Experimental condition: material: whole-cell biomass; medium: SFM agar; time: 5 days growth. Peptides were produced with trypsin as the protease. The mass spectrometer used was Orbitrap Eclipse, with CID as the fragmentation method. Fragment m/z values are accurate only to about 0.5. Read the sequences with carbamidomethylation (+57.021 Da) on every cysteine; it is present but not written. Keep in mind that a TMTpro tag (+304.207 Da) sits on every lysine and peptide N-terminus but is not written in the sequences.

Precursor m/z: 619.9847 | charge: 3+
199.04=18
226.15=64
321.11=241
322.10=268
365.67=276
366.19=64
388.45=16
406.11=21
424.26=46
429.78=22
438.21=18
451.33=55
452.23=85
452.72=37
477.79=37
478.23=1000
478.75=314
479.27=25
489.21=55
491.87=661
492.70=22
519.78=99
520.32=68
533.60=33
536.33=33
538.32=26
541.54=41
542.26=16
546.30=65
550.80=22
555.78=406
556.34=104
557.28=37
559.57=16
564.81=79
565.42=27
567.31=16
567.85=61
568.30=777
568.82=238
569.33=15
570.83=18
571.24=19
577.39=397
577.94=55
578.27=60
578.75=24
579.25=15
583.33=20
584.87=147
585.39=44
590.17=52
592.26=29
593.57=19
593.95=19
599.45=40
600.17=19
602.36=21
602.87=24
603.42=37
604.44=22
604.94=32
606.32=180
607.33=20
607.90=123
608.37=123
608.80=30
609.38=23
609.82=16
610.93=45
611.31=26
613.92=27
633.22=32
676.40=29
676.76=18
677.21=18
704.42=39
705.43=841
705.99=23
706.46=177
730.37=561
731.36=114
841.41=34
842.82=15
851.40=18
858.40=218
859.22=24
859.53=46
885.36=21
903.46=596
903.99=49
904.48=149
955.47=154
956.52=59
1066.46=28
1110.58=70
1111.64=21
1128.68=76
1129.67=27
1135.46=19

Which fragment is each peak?
y8(2+) 365.67
y9(2+) 429.78
b5(2+) 452.23
y10(2+) 478.23
y5 489.21
y11-H2O(2+) 519.78
y6 546.30
b7-H2O(2+) 555.78
b7(2+) 564.81
y12-H2O(2+) 568.30
y12(2+) 577.39
b2 606.32
b2+i 607.33
y7 633.22
b3 705.43
y8 730.37
y8+i 731.36
y9 858.40
y9+i 859.22
b5 903.46
y10 955.47
y10+i 956.52
b7-H2O 1110.58
b7-H2O+i 1111.64
b7 1128.68
b7+i 1129.67

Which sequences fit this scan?
WDVPTPQPSGGEAGR
Match confidence: confident

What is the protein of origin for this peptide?
Polysaccharide chain length determinant N-terminal domain-containing protein (KY5_0164c, A0A291Q0S6), residues 304 to 318.

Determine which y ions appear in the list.
y5, y6, y7, y8, y9, y10 and y12.